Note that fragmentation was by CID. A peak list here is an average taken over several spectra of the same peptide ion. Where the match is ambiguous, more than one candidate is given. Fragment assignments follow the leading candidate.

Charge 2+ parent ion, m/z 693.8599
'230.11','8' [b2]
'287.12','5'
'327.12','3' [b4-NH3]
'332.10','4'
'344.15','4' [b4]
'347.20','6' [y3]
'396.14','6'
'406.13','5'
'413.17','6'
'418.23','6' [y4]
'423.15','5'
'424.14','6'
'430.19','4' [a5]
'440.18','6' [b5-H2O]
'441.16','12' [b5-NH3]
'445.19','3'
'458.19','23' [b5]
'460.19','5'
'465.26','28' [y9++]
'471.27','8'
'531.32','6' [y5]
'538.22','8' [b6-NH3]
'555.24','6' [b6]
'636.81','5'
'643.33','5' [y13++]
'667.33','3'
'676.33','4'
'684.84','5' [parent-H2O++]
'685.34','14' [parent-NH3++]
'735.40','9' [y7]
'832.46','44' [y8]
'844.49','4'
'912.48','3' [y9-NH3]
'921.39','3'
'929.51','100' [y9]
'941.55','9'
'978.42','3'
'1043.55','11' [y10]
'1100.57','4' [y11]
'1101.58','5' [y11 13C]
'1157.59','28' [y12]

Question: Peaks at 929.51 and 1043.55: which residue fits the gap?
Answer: For a gap of 114.04, the match is asparagine (N), with residue mass 114.04.

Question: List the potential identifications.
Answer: TQGGNPPGFLAATR
Est. probability: 99%

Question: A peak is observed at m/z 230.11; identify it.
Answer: That peak, m/z 230.11, is b2: the first 2 residues (TQ), charge 1+.

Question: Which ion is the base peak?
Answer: At m/z 929.51: y9, corresponding to the last 9 residues (PPGFLAATR), charge 1+.

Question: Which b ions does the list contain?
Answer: b2, b4, b5 and b6.